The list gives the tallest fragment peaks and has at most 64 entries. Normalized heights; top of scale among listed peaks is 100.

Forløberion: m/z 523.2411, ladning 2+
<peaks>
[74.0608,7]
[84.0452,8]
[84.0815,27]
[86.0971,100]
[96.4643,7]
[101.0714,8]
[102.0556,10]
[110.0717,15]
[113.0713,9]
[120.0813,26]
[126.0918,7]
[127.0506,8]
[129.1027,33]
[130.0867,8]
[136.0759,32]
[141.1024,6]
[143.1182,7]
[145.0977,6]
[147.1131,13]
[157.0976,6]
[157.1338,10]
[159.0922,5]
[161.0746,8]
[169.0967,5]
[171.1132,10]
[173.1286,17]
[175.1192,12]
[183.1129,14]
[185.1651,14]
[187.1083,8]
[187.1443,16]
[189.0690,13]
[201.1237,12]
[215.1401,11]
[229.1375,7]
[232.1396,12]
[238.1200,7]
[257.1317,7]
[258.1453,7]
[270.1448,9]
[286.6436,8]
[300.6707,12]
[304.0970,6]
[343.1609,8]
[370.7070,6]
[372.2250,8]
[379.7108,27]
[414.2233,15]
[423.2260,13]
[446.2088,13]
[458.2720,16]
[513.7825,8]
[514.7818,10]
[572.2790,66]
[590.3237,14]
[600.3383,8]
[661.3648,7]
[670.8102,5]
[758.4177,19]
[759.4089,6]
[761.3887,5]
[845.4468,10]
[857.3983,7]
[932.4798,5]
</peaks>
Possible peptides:
1. GMDGLPGADGR (prob. 99%)
Modifications: none | Molecular formula: C41H68N14O16S | Monoisotopic mass: 1044.4658 Da | Bonds covered: 6 of 10 | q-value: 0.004 | Organism: Pristionchus pacificus | Neutral mass: 1044.468 Da
Annotation: imm L/I = 86.0971 | a(2) = 161.0746 | y(1) = 175.1192 | b(2) = 189.0690 | y(2) = 232.1396 | y(5)^2 = 238.1200 | y(6)^2 = 286.6436 | b(3) = 304.0970 | y(6) = 572.2790

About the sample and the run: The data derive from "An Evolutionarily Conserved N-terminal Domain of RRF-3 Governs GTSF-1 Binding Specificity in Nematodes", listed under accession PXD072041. The study's record names Caenorhabditis briggsae and Pristionchus pacificus. Conditions of this sample: material: whole animals (gravid adults); genotype: wild type; treatment: IgG control (rabbit IgG); time: adult; extract: immunoprecipitation. Digestion protease: trypsin. For these measurements the instrument was Q Exactive Plus and fragmentation was done by HCD.